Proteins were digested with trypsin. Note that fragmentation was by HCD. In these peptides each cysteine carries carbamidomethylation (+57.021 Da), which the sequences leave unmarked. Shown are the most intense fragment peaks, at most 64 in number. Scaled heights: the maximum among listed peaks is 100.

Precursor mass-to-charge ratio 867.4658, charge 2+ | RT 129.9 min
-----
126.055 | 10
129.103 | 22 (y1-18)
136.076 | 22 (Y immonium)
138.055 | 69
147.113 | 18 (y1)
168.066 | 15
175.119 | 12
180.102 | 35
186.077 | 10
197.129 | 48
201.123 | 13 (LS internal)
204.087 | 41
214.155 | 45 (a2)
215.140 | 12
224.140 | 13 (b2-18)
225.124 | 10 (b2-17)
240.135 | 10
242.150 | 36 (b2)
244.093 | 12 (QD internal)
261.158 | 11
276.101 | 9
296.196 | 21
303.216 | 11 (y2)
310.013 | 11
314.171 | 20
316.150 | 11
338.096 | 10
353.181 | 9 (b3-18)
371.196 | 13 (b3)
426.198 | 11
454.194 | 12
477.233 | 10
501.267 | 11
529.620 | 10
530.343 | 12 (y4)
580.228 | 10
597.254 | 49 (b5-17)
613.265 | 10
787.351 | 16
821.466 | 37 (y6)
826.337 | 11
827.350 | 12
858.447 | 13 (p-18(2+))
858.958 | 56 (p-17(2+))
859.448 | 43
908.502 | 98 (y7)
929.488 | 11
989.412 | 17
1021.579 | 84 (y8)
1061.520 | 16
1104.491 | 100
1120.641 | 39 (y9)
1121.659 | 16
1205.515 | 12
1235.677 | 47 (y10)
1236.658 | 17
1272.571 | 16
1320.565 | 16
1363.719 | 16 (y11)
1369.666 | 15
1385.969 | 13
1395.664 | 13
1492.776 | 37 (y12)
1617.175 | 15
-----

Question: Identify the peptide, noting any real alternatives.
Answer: QLEQDVLSYQNLRK
Certainty: 99%
Competing matches: nothing close

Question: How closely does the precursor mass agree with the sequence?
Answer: Theory gives m/z 867.4627; the error is then +3.6 ppm.

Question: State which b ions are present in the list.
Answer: b2 and b3.

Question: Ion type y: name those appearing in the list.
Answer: y1, y2, y4, y6, y7, y8, y9, y10, y11 and y12.